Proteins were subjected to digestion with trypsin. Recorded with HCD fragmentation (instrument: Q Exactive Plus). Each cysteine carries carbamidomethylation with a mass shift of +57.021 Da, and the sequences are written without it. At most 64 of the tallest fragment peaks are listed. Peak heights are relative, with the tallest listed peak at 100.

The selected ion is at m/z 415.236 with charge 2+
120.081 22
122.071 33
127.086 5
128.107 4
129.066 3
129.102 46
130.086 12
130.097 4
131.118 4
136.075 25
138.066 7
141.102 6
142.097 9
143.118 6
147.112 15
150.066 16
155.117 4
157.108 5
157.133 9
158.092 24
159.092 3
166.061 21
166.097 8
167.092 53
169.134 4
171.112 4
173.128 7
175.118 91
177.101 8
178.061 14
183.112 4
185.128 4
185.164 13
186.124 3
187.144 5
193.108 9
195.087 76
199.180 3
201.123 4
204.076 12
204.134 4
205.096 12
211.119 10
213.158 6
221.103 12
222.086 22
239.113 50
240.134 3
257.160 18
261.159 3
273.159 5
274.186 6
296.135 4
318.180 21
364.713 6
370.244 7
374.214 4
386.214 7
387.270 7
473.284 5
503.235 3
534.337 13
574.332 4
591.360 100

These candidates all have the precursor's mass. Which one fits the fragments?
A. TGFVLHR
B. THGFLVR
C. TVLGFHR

Chosen: B (THGFLVR). Matching the b and y ions to the spectrum gives 2 for A, 8 for B and 3 for C.

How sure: confident, 99%
Assignments: 175.118: y1, 274.186: y2, 387.270: y3, 534.337: y4, 591.360: y5, 364.713: y6²⁺, 239.113: b2, 296.135: b3, 157.108: y1-H2O, 158.092: y1-NH3, 257.160: y2-NH3, 370.244: y3-NH3, 574.332: y5-NH3, 221.103: b2-H2O, 211.119: a2, 318.180: int. GFL, 120.081: imm(F)